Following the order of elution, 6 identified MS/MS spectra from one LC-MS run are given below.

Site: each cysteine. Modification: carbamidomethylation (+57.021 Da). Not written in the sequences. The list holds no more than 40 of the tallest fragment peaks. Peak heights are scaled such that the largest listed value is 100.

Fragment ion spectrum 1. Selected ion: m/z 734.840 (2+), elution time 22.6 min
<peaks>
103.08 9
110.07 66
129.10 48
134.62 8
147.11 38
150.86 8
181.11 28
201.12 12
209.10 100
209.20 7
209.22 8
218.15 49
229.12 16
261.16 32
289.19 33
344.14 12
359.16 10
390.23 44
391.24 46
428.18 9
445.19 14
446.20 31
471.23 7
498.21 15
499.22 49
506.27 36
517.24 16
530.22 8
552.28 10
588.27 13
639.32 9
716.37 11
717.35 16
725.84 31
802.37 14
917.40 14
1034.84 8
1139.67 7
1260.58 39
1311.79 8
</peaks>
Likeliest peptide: HASQKDYSSGFGGK
Match probability: 90%
Next best: n/a
Ion assignments: 209.10: b2; 110.07: imm H; 129.10: y1-18; 1260.58: y12; 147.11: y1; 261.16: y3; 725.84: precursor-18^2+; 181.11: a2; 802.37: y8; 917.40: b8; 552.28: y6; 639.32: y7

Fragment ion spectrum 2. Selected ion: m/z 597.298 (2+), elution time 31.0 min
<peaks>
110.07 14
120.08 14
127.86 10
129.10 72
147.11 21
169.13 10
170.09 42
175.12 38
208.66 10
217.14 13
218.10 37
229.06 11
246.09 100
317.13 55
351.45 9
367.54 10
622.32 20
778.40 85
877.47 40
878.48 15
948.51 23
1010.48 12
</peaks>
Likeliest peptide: NMAVGVTSTASR
Match probability: 90%
Next best: n/a
Ion assignments: 246.09: b2; 778.40: y8; 317.13: b3; 877.47: y9; 175.12: y1; 218.10: a2; 948.51: y10; 622.32: y6; 229.06: b2-17

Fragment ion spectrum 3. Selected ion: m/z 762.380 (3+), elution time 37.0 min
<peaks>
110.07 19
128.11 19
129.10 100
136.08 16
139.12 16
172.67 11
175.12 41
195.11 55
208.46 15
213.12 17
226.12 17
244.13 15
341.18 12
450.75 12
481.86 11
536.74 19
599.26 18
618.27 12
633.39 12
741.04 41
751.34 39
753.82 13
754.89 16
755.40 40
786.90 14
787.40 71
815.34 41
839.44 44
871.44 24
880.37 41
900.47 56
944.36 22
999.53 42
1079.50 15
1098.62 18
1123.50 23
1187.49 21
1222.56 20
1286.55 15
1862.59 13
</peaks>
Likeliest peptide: KGGDQTSLLVVDKETDNM(+15.99)YR
Match probability: 90%
Next best: n/a
Ion assignments: 787.40: b8; 900.47: b9; 999.53: b10; 175.12: y1; 815.34: y6; 741.04: precursor-64^3+; 880.37: y7-64; 751.34: y6-64; 1123.50: y9-64; 944.36: y7; 1187.49: y9; 536.74: y8^2+; 1098.62: b11; 599.26: y4; 226.12: b3-17; 136.08: imm Y; 1286.55: y10; 450.75: b9^2+

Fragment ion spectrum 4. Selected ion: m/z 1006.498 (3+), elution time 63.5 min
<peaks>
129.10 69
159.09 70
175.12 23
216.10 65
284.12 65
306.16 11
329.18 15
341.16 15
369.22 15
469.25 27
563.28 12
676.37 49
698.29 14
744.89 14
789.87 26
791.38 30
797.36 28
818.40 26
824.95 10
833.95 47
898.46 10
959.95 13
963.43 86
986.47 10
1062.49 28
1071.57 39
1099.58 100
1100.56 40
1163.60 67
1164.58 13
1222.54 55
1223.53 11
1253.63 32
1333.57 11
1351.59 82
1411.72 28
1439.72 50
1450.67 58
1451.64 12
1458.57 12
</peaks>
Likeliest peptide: TNLAMMRPALPGWKVECVGDDIAWMR
Match probability: 90%
Next best: n/a
Ion assignments: 1099.58: b10; 963.43: y8; 1351.59: y11; 159.09: imm W; 216.10: b2; 1450.67: y12; 1222.54: y10; 1439.72: b13; 676.37: y5; 833.95: b15^2+; 1253.63: b12; 791.38: y6; 1062.49: y9; 469.25: internal PGWK; 818.40: b7; 789.87: y13^2+; 175.12: y1; 329.18: b3; 341.16: internal PGW; 959.95: y16^2+; 563.28: y4; 1333.57: y11-18; 306.16: y2; 824.95: b15-18^2+; 898.46: b16^2+; 986.47: b9

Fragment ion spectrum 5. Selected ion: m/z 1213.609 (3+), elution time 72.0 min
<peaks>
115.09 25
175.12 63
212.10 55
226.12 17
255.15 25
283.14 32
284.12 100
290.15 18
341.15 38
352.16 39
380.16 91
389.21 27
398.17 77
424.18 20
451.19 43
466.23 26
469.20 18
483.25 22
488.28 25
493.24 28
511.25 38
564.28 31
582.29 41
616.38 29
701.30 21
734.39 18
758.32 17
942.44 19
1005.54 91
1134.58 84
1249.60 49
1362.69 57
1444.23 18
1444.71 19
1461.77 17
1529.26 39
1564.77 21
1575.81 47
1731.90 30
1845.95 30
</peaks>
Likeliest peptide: GGPADLAGLEDEDVIIEVNGVNVLDEPYEKVVDR
Match probability: 99%
Next best: n/a
Ion assignments: 284.12: internal PAD; 380.16: b5-18; 1005.54: y8; 1134.58: y9; 398.17: b5; 175.12: y1; 1362.69: y11; 212.10: b3; 1249.60: y10; 1575.81: y13; 582.29: b7; 1529.26: y27^2+; 511.25: b6; 341.15: internal GPAD; 283.14: b4; 564.28: b7-18; 1845.95: y16; 1731.90: y15; 616.38: y5; 493.24: b6-18; 389.21: y3; 488.28: y4; 255.15: a4; 483.25: a6; 1564.77: y28^2+; 290.15: y2; 734.39: b9-18; 1444.23: y25^2+; 1461.77: y12; 226.12: internal GPA

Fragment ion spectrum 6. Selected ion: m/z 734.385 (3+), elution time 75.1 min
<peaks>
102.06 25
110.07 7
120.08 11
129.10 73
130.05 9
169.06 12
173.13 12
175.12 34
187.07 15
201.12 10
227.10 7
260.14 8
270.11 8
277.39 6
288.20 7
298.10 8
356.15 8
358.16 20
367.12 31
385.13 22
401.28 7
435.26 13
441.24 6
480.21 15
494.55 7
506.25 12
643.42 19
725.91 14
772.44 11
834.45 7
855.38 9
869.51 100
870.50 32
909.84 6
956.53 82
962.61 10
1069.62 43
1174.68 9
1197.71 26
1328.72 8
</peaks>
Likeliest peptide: EGESLEDLMKLSPEELLLR
Match probability: 99%
Next best: n/a
Ion assignments: 869.51: y7; 956.53: y8; 1069.62: y9; 175.12: y1; 1197.71: y10; 102.06: a1; 385.13: b4-18; 358.16: internal LED; 643.42: y5; 187.07: b2; 435.26: y7^2+; 169.06: b2-18; 173.13: internal SL-28; 201.12: internal SL; 855.38: b8-18; 298.10: b3-18; 260.14: internal MK; 401.28: y3; 834.45: y14-18^2+; 227.10: internal PE; 288.20: y2

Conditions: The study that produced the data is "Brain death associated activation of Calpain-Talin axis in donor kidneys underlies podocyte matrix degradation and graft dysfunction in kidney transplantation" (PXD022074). The sample is from Homo sapiens. The sample: run type: fraction series; material: kidney cortex biopsy, pooled; fraction: gel slice 11. Digestion: trypsin. Mass spectrometer: Q Exactive HF.